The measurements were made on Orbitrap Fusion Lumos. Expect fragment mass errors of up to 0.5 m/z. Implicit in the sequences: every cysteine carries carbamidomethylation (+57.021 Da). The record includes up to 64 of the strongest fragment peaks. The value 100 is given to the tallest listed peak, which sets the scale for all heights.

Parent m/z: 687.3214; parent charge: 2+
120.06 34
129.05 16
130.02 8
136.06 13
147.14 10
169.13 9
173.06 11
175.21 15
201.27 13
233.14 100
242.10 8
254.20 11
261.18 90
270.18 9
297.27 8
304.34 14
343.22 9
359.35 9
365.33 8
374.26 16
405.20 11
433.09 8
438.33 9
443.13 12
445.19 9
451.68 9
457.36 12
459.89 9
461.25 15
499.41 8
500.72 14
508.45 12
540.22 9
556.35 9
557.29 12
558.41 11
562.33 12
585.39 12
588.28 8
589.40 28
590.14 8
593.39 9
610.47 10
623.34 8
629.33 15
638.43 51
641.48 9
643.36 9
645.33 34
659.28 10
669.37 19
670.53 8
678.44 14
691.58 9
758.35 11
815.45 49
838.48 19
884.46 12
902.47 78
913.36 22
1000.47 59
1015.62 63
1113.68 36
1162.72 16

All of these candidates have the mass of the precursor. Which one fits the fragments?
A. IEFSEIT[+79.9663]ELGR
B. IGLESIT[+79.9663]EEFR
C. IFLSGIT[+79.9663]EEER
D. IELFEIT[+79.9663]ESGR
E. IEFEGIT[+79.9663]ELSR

Answer: C, IFLSGIT[+79.9663]EEER. b and y ions that find a matching peak: 1 for A, 3 for B, 13 for C, 2 for D and 2 for E.

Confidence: firm
Fragment annotation: a2 233.14; b2 261.18; y8-H3PO4 902.47; y9-H3PO4 1015.62; y8 1000.47; precursor-H3PO4++ 638.43; y7-H3PO4 815.45; y9 1113.68; y5-H3PO4 645.33; imm F 120.06; y7 913.36; b3 374.26; b4 461.25; y1 175.21; y2 304.34; y8++ 500.72; precursor-H2O++ 678.44; y9++ 557.29; y7++ 457.36; y9-H3PO4++ 508.45; y4 562.33; y6-H3PO4 758.35